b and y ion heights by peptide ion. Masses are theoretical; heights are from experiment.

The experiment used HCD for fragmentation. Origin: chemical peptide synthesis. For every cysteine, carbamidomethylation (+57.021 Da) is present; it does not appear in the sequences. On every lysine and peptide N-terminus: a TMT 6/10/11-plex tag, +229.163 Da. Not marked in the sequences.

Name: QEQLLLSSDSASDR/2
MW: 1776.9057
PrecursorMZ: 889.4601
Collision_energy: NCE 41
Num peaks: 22
175.119 100 y1
290.146 7 y2
358.229 51 b1
377.178 7 y3
448.215 8 y4
487.271 57 b2
535.247 90 y5
615.330 87 b3
650.274 5 y6
728.414 61 b4
737.306 5 y7
824.338 9 y8
841.498 36 b5
937.422 10 y9
954.582 7 b6
1041.614 2 b7
1050.506 8 y10
1163.590 5 y11
1243.673 2 b9
1291.649 3 y12
1420.691 3 y13
1603.801 2 b13

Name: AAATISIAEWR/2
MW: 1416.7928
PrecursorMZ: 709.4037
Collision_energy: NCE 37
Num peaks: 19
175.119 45 y1
301.207 39 b1
361.198 100 y2
372.244 30 b2
443.282 22 b3
490.241 3 y3
544.329 36 b4
561.278 5 y4
657.413 24 b5
674.362 2 y5
744.445 36 b6
761.394 9 y6
857.529 8 b7
874.478 6 y7
928.567 16 b8
975.526 9 y8
1046.563 11 y9
1057.609 19 b9
1117.600 17 y10

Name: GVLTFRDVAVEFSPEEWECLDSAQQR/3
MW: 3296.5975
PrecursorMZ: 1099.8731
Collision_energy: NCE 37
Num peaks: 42
175.119 29 y1
287.192 10 b1
303.178 6 y2
386.260 16 b2
431.236 6 y3
452.284 3 b6++
499.344 11 b3
502.273 8 y4
509.798 32 b7++
559.332 6 b8++
589.305 100 y5
594.851 19 b9++
600.392 10 b4
644.385 18 b10++
704.332 19 y6
708.906 64 b11++
747.460 4 b5
782.440 26 b12++
817.416 20 y7
824.357 4 y13++
825.956 35 b13++
874.483 2 b14++
939.004 18 b15++
977.447 26 y8
1003.525 25 b16++
1018.588 4 b7
1096.565 5 b17++
1106.490 20 y9
1117.657 2 b8
1161.086 9 b18++
1188.694 4 b9
1241.102 2 b19++
1287.762 5 b10
1292.569 16 y10
1355.157 5 b21++
1416.805 7 b11
1421.611 9 y11
1550.654 4 y12
1562.250 2 b25++
1647.707 8 y13
1650.905 3 b13
1734.739 2 y14

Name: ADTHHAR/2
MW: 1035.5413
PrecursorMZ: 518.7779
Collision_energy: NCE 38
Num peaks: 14
175.119 100 y1
246.156 17 y2
301.207 13 b1
327.674 4 b4++
383.215 13 y3
396.204 51 b5++
416.234 84 b2
431.722 23 b6++
517.282 27 b3
520.274 13 y4
621.322 84 y5
654.341 86 b4
736.349 10 y6
791.400 21 b5

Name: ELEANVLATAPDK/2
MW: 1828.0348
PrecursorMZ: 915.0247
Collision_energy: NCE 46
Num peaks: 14
359.213 100 b1
376.276 56 y1
472.297 41 b2
491.303 5 y2
588.355 28 y3
601.339 75 b3
659.393 7 y4
672.377 38 b4
760.440 3 y5
786.419 63 b5
831.477 2 y6
885.488 15 b6
998.572 4 b7
1069.609 1 b8

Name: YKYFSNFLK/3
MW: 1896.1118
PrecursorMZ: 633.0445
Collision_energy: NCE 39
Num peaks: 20
375.749 29 b2++
376.276 75 y1
393.234 18 b1
457.281 49 b3++
489.360 58 y2
530.815 40 b4++
574.331 28 b5++
631.353 100 b6++
636.428 29 y3
704.887 42 b7++
750.491 25 b2
752.950 14 y8++
761.429 21 b8++
837.503 36 y5
913.555 4 b3
984.572 14 y6
1060.623 2 b4
1147.635 11 y7
1261.698 5 b6
1408.767 2 b7

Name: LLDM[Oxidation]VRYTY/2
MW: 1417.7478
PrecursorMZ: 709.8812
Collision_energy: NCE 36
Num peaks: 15
182.081 8 y1
283.129 13 y2
343.254 41 b1
446.192 1 y3
456.338 21 b2
487.289 6 b6++
571.365 100 b3
602.293 6 y4
619.344 2 b8++
701.362 16 y5
718.401 16 b4
817.469 4 b5
848.397 8 y6
973.570 2 b6
1076.508 5 y8

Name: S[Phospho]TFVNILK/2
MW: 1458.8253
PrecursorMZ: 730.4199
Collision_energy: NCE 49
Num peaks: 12
376.276 100 y1
397.169 19 b1
489.360 46 y2
498.216 2 b2
602.444 13 y3
645.285 2 b3
716.487 13 y4
744.353 2 b4
815.555 4 y5
858.396 2 b5
962.624 2 y6
1063.671 1 y7

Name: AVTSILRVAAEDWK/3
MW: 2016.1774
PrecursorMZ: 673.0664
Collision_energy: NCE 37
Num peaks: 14
301.207 22 b1
376.276 22 y1
400.276 11 b2
485.816 22 b7++
562.355 89 y2
588.355 11 b4
670.909 11 b11++
677.382 22 y3
701.440 22 b5
728.422 100 b12++
809.462 11 y12++
858.996 11 y13++
877.462 11 y5
948.499 11 y6

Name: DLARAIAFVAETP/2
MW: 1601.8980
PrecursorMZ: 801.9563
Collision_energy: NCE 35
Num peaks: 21
116.071 25 y1
217.118 21 y2
345.197 6 b1
435.274 3 b6++
458.281 2 b2
470.793 7 b7++
529.318 1 b3
544.327 26 b8++
593.861 37 b9++
629.379 47 b10++
685.419 2 b4
693.901 100 b11++
744.425 38 b12++
869.541 2 b6
940.578 3 b7
1087.646 7 b8
1186.715 5 b9
1257.752 5 b10
1258.715 4 y12
1386.794 9 b11
1487.842 2 b12

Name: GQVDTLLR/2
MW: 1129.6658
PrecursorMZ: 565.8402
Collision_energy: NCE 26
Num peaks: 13
175.119 37 y1
287.192 4 b1
288.203 2 y2
415.250 4 b2
502.335 100 y4
514.319 4 b3
617.362 4 y5
629.346 96 b4
716.430 3 y6
730.393 14 b5
843.477 30 b6
844.489 11 y7
956.561 29 b7

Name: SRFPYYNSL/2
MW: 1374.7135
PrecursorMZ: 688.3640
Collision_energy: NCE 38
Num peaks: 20
132.102 16 y1
219.134 44 y2
317.202 6 b1
333.177 8 y3
359.216 14 b4++
440.748 40 b5++
473.303 26 b2
496.240 3 y4
522.279 49 b6++
579.301 100 b7++
620.372 12 b3
622.817 38 b8++
717.424 4 b4
756.356 12 y6
880.488 26 b5
903.425 6 y7
1043.551 18 b6
1059.526 5 y8
1157.594 13 b7
1244.626 3 b8